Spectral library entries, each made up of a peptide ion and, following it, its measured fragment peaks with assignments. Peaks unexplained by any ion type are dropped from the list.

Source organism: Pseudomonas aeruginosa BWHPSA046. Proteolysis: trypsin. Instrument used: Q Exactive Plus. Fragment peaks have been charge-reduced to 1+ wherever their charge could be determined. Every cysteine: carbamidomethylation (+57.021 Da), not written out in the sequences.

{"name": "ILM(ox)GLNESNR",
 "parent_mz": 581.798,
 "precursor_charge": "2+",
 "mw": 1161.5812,
 "MZ": [84.045, 86.097, 102.056, 112.087, 175.119, 199.181, 227.176, 376.198, 436.713, 468.716, 525.261, 549.802, 573.282, 619.282, 732.368, 789.382, 936.419],
 "I": [0.156, 0.992, 0.166, 0.132, 0.374, 0.448, 0.239, 0.130, 0.095, 0.207, 0.078, 0.075, 0.092, 0.299, 0.163, 1.000, 0.454],
 "ann": ["Imm-E-H2O", "Imm-L/I", "Imm-E", "Imm-R-NH3", "y1+", "a2+", "b2+", "y3+", "y8-CH4SO++", "y8++", "y9++", "parent-CH4SO++", "parent-NH3++", "y5+", "y6+", "y7+", "y8+"]}
P(correct): 99%

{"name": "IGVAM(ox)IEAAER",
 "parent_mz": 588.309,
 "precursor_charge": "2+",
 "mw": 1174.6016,
 "MZ": [84.045, 86.097, 102.055, 143.119, 171.113, 175.119, 228.135, 270.182, 332.165, 375.204, 386.204, 418.204, 424.256, 446.237, 556.313, 575.277, 688.363, 771.400, 835.394, 842.436, 906.431, 983.491, 998.525, 1062.517, 1175.607],
 "I": [0.063, 1.000, 0.060, 0.124, 0.282, 0.351, 0.123, 0.165, 0.035, 0.032, 0.074, 0.076, 0.067, 0.221, 0.061, 0.387, 0.559, 0.292, 0.255, 0.324, 0.394, 0.039, 0.146, 0.167, 0.384],
 "ann": ["Imm-E-H2O", "Imm-L/I", "Imm-E", "a2+", "b2+", "y1+", "int. GVA", "b3+", "int. AM(ox)I", "y3+", "y7-CH4SO++", "y7++", "b5-CH4SO+", "y4+", "parent-CH4SO++", "y5+", "y6+", "y7-CH4SO+", "y7+", "y8-CH4SO+", "y8+", "b10-H2O+", "y10-CH4SO+", "y10+", "parent+"]}
P(correct): 99%

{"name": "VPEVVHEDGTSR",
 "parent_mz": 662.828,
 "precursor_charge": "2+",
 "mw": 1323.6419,
 "MZ": [169.134, 175.120, 227.102, 326.171, 420.222, 425.244, 801.349, 900.416, 1128.533, 1225.582],
 "I": [0.105, 0.111, 0.090, 0.152, 0.095, 0.066, 0.321, 0.206, 0.151, 1.000],
 "ann": ["a2+", "y1+", "int. PE", "b3+", "y4+", "b4+", "y7+", "y8+", "y10+", "y11+"]}
P(correct): 99%

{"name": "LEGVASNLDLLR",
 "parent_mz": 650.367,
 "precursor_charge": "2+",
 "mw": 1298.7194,
 "MZ": [102.055, 175.119, 215.139, 228.134, 243.133, 273.118, 286.138, 288.203, 300.155, 357.175, 401.287, 516.314, 629.393, 743.437, 830.469, 883.501, 901.508, 1057.598],
 "I": [0.106, 0.326, 0.633, 0.074, 0.368, 0.040, 0.041, 0.074, 0.369, 0.069, 0.050, 0.088, 0.050, 0.115, 0.515, 0.045, 1.000, 0.817],
 "ann": ["Imm-E", "y1+", "a2+", "int. GVA", "b2+", "int. ASN", "int. EGV", "y2+", "b3+", "int. EGVA", "y3+", "y4+", "y5+", "y6+", "y7+", "y8-H2O+", "y8+", "y10+"]}
P(correct): 99%